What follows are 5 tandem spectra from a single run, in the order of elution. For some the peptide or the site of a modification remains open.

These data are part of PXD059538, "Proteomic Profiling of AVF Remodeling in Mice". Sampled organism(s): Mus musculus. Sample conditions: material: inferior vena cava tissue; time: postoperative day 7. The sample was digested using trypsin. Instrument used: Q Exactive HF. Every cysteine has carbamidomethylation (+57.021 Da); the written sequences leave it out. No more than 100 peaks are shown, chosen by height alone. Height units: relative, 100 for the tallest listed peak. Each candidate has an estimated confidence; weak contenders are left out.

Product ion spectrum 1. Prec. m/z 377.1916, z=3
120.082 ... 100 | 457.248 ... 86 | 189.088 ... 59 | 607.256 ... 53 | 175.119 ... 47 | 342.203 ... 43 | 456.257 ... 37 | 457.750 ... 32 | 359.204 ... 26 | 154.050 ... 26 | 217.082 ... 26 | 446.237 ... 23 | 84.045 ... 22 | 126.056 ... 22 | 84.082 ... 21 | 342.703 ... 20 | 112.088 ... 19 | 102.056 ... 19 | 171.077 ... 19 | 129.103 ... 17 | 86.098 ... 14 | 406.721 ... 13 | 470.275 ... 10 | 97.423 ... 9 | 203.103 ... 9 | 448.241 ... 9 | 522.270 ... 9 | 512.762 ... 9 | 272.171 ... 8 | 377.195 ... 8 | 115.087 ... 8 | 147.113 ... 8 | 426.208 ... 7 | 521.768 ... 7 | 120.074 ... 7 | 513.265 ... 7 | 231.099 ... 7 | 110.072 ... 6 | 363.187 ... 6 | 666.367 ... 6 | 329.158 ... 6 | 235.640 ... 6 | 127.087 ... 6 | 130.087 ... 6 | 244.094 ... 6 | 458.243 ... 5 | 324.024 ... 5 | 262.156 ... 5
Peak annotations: immonium E-H2O = 84.05; immonium E = 102.06; immonium R-NH3 = 112.09; y1 = 175.12; a2 = 189.09; internal ET-CO = 203.10; b2 = 217.08; internal ET = 231.10; y6++ = 342.20; y6++ 13C = 342.70; y3 = 359.20; p+++ = 377.20; y7++ = 406.72; y8-H2O++ = 448.24; y4 = 456.26; y8++ = 457.25; y8++ 13C = 457.75; y9-H2O++ = 512.76; y9-H2O++ 13C = 513.27; y9++ = 521.77; y9++ 13C = 522.27; y6-NH3 = 666.37
Interpretation: SETEARPPSR
Chance of being right: 0.99

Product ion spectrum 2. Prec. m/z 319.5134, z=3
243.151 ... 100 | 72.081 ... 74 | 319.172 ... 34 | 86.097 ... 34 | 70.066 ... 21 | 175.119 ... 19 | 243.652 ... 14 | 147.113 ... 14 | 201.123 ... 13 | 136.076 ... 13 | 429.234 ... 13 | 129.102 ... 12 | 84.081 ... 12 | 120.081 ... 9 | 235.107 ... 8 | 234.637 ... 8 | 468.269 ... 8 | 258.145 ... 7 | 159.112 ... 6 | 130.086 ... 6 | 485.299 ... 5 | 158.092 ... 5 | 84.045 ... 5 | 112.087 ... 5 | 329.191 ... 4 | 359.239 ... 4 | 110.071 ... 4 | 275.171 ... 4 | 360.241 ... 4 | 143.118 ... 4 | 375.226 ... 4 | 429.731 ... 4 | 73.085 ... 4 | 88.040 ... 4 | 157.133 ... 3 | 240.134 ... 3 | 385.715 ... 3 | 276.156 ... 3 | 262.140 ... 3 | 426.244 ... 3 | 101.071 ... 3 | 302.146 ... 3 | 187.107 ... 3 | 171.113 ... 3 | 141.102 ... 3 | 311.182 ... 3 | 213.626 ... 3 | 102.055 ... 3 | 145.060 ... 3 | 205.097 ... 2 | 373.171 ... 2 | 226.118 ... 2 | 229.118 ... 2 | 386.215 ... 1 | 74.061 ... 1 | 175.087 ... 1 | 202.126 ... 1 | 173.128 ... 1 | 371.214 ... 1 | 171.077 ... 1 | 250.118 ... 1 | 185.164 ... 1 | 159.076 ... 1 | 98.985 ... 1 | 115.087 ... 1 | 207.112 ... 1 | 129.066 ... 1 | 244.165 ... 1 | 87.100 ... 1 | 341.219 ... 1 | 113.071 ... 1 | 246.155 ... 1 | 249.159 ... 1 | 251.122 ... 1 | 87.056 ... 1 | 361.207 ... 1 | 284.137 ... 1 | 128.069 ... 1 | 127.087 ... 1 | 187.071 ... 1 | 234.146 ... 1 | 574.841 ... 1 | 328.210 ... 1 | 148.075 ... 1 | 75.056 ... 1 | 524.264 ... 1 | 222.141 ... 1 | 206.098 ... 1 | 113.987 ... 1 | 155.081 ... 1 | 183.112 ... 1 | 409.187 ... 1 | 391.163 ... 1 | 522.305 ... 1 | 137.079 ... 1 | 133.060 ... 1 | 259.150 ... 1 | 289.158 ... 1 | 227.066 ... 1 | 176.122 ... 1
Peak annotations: immonium P = 70.07; immonium V = 72.08; immonium V 13C = 73.09; immonium L/I = 86.10; immonium L/I 13C = 87.10; immonium D = 88.04; immonium R-NH3 = 112.09; internal PG-CO = 127.09; internal GL-CO = 143.12; internal SG = 145.06; internal PG = 155.08; y1-NH3 = 158.09; a2 = 159.11; internal GL = 171.11; y1 = 175.12; y1 13C = 176.12; b2 = 187.11; internal LD-CO = 201.12; internal LD-CO 13C = 202.13; b3-H2O = 226.12; internal LD = 229.12; y4-NH3++ = 234.64; internal SGL-H2O = 240.13; y4++ = 243.15; y4++ 13C = 243.65; internal SGL = 258.15; internal SGL 13C = 259.15; internal PGR = 311.18; y3-NH3 = 371.21; internal SGLD = 373.17; y7++ = 385.72; y7++ 13C = 386.22; y8++ = 429.23; y8++ 13C = 429.73; y4-NH3 = 468.27; y4 = 485.30
Interpretation: VSGLDPGRR
Chance of being right: 0.80
Also possible: something else 0.20

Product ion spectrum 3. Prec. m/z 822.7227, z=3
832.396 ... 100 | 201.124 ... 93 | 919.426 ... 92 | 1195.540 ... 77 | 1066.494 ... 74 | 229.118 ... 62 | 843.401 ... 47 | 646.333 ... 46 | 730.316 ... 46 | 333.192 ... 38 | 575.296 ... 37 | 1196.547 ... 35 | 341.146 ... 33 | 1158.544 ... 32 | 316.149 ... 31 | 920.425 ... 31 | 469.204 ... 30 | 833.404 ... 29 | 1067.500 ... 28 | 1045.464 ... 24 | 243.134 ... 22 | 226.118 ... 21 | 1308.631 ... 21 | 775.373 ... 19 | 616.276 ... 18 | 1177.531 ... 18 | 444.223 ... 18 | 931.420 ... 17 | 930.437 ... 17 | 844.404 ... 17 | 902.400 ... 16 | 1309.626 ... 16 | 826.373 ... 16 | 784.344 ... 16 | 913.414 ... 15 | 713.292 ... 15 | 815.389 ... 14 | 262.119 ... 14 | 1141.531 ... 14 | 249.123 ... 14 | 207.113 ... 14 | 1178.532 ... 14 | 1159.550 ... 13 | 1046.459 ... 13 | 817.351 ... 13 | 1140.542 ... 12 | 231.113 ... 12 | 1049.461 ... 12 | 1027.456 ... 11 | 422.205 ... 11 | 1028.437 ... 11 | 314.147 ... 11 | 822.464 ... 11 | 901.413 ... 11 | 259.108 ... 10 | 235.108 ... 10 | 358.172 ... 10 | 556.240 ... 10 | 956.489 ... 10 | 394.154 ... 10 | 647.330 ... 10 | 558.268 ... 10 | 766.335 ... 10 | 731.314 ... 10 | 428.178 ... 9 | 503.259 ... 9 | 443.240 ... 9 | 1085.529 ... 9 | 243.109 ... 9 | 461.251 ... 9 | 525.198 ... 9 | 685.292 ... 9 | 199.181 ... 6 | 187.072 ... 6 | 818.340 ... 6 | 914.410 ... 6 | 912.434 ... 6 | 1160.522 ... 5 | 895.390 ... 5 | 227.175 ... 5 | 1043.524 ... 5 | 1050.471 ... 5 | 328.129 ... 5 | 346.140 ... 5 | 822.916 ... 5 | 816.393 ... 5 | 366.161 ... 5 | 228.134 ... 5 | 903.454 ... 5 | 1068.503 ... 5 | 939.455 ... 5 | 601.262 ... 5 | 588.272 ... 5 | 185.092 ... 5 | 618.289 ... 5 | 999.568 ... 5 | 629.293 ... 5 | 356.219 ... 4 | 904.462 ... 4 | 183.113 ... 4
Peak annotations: internal SP = 185.09; internal GE = 187.07; internal LI-CO = 199.18; a2 = 201.12; internal FS-CO = 207.11; internal PQ = 226.12; internal LI = 227.18; internal NL = 228.13; b2 = 229.12; internal FS = 235.11; internal NQ = 243.11; internal IE = 243.13; internal FN = 262.12; internal ANQ = 314.15; b3 = 316.15; y2 = 333.19; internal PQD = 341.15; internal LIE = 356.22; internal SPQD = 428.18; y3-H2O = 443.24; y3-NH3 = 444.22; y3 = 461.25; internal PQDQ = 469.20; internal QFNL = 503.26; y4-NH3 = 558.27; y4 = 575.30; internal PQDQF = 616.28; y5 = 646.33; y5 13C = 647.33; internal PQDQFN = 730.32; internal PQDQFN 13C = 731.31; b7-H2O = 766.34; y6 = 775.37; b7 = 784.34; y7 = 832.40; y7 13C = 833.40; y8-H2O = 901.41; y8-NH3 = 902.40; b8-H2O = 913.41; b8-H2O 13C = 914.41; y8 = 919.43; y8 13C = 920.43; b8 = 931.42; b9-H2O = 1027.46; b9-NH3 = 1028.44; b9 = 1045.46; b9 13C = 1046.46; y9-NH3 = 1049.46; y9-NH3 13C = 1050.47; y9 = 1066.49; y9 13C = 1067.50; y9 13C2 = 1068.50; b10-H2O = 1140.54; b10 = 1158.54; b10 13C = 1159.55; y10-H2O = 1177.53; y10-H2O 13C = 1178.53; y10 = 1195.54; y10 13C = 1196.55; y11 = 1308.63; y11 13C = 1309.63
Interpretation: DLSPQDQFNLIEFSGEANQWK
Chance of being right: 0.99

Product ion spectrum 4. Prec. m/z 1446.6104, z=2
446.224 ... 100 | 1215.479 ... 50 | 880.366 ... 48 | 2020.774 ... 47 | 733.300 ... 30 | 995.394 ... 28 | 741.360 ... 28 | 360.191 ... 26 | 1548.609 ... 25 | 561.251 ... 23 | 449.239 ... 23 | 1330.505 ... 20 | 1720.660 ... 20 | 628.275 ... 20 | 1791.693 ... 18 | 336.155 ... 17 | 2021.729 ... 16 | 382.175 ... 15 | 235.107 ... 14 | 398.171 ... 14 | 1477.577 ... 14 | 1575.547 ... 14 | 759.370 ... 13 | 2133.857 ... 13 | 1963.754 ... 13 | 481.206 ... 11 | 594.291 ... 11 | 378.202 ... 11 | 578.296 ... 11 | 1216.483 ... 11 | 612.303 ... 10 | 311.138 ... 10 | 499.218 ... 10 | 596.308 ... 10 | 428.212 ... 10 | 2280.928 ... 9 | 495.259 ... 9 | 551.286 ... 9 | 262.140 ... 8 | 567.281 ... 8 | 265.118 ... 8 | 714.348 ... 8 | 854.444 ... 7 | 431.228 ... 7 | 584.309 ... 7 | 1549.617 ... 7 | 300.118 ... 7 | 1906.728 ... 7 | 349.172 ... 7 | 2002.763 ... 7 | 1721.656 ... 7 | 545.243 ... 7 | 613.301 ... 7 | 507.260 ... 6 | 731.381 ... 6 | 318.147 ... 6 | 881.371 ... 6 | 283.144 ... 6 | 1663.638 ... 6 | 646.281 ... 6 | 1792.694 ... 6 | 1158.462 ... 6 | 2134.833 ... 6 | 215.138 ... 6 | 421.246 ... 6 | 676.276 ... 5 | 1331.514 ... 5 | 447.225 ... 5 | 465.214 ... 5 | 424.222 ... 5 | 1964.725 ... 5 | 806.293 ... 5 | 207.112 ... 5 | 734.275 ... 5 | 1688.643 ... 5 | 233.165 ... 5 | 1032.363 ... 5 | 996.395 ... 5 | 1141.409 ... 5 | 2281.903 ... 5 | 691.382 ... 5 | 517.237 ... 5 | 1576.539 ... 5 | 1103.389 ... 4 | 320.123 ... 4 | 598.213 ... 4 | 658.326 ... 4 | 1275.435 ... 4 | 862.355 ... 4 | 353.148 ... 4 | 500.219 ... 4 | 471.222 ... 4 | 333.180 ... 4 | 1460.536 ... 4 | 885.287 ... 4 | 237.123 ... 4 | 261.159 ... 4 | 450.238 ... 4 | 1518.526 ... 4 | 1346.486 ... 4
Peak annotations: internal YA-CO = 207.11; b2 = 215.14; internal FI-CO = 233.17; internal YA = 235.11; internal TY-CO = 237.12; internal FI = 261.16; y2 = 262.14; internal TY = 265.12; internal YF-CO = 283.14; internal DPS = 300.12; internal YF = 311.14; internal TYA-H2O = 318.15; internal FDG = 320.12; internal TYA = 336.16; y3 = 349.17; b3-H2O = 360.19; b3 = 378.20; internal AYF = 382.18; internal YAY = 398.17; a4 = 421.25; internal YFI = 424.22; y4-H2O = 428.21; b4-H2O = 431.23; y4 = 446.22; y4 13C = 447.23; b4 = 449.24; b4 13C = 450.24; internal AYFI = 495.26; internal TYAY = 499.22; internal TYAY 13C = 500.22; internal YAYF = 545.24; y5 = 561.25; a5 = 584.31; b5-H2O = 594.29; b5 = 612.30; b5 13C = 613.30; y6 = 676.28; a6 = 731.38; y7 = 733.30; b6-H2O = 741.36; b6 = 759.37; b7-H2O = 854.44; y8-H2O = 862.36; y8 = 880.37; y8 13C = 881.37; y9 = 995.39; y9 13C = 996.40; y10 = 1158.46; y11 = 1215.48; y11 13C = 1216.48; y12 = 1330.51; y12 13C = 1331.51; y13-NH3 = 1460.54; y13 = 1477.58; y14 = 1548.61; y14 13C = 1549.62; y15 = 1663.64; y16 = 1720.66; y16 13C = 1721.66; y17 = 1791.69; y17 13C = 1792.69; y18 = 1906.73; y19 = 1963.75; y20-H2O = 2002.76; y20 = 2020.77; y21 = 2133.86; y22 = 2280.93
Interpretation: LTYAYFIGGDAGDAFDGYDFGDDPSDK
Chance of being right: 0.99

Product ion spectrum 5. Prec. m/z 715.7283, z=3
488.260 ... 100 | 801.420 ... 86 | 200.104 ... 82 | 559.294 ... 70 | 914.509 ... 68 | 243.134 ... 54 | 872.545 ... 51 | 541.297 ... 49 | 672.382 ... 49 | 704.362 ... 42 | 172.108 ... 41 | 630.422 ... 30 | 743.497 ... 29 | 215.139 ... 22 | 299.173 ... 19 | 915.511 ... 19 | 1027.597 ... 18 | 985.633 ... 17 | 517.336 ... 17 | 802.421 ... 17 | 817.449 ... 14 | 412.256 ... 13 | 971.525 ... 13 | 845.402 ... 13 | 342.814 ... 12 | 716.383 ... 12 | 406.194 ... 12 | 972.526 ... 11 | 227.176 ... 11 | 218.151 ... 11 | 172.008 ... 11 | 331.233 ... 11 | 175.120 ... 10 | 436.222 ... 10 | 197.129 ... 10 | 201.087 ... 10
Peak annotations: a2 = 215.14; y2 = 218.15; b2 = 243.13; y3 = 331.23; y5 = 517.34; y6 = 630.42; y7 = 743.50; b8 = 845.40; y8 = 872.55; y9 = 985.63
Interpretation: EIAGTLMESEVLEILSVLAK
Chance of being right: 0.90